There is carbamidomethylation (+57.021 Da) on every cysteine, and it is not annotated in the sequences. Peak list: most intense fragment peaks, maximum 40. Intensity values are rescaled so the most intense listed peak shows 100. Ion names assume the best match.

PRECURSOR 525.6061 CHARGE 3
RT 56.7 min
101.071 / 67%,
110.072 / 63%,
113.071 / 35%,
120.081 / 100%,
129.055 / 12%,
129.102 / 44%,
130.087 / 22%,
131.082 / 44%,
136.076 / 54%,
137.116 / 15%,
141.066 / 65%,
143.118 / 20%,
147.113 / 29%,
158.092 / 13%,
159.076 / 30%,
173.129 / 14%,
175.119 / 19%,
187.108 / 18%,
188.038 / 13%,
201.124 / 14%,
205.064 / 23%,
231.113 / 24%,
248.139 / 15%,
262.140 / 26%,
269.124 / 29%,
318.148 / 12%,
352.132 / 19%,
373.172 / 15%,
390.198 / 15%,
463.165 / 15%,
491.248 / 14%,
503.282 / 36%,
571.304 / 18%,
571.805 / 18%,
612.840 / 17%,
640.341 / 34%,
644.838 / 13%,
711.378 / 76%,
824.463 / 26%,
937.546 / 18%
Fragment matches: 147.113 [y1] | 262.140 [y2] | 390.198 [y3] | 503.282 [y4] | 640.341 [y5] | 711.378 [y6] | 824.463 [y7] | 937.546 [y8] | 571.304 [y10++] | 644.838 [y11++] | 159.076 [b2] | 129.102 [y1-H2O] | 130.087 [y1-NH3] | 373.172 [y3-NH3] | 612.840 [y11-CH4SO++] | 141.066 [b2-H2O] | 269.124 [b3-H2O] | 131.082 [a2] | 205.064 [GM[Oxidation] internal] | 318.148 [GM[Oxidation]L internal] | 352.132 [FGM[Oxidation] internal] | 101.071 [Imm-Q] | 110.072 [Imm-H] | 120.081 [Imm-F] | 571.805 [y10++ isotope]
Interpretation: GTQFGM[Oxidation]LIAHLQDK
Est. probability: 99%
Modifications: oxidation on M6
Molecular formula: C69H111N19O21S
Error: +2.7 ppm
Share of listed intensity explained: 75%
Bond coverage: 11 of 13
Organism: Homo sapiens
Order not shown by the fragments: G1-T2, G5-M6

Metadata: The sample was taken from Homo sapiens. Sample details: strain: HEK293; material: cells; method: SILAC labelling; fraction: 10. The fragmentation method was HCD.